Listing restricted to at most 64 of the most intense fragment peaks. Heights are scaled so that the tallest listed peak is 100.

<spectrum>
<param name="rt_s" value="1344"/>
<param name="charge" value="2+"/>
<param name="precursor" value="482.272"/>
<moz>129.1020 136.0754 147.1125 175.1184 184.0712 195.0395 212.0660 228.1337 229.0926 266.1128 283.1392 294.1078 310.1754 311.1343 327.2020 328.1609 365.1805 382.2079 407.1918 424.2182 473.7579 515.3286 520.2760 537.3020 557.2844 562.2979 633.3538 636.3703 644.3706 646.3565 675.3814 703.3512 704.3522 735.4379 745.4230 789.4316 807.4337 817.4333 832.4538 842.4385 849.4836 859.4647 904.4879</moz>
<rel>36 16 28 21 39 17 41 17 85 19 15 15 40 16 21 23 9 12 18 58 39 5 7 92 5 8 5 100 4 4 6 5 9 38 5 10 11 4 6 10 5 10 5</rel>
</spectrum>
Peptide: RYELLNR
Match probability: 90%
PTMs: none
Chemical formula: C42H70N14O12
Calculated monoisotopic mass: 962.5298 Da
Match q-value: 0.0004
Organism: Homo sapiens
Order not fixed by the main ion series: none
Matched peaks:
175.1184 y1
515.3286 y4
644.3706 y5
807.4337 y6
562.2979 b4
675.3814 b5
473.7579 p-NH3 2+
136.0754 immonium Y

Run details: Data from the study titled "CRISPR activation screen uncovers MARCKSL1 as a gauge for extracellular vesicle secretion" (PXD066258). Source species: Homo sapiens. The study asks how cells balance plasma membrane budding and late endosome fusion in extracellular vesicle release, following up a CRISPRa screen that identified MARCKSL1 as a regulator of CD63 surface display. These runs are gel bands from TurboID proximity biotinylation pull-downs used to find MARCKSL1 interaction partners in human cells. The digestion used trypsin. The technique used to fragment the peptides was HCD.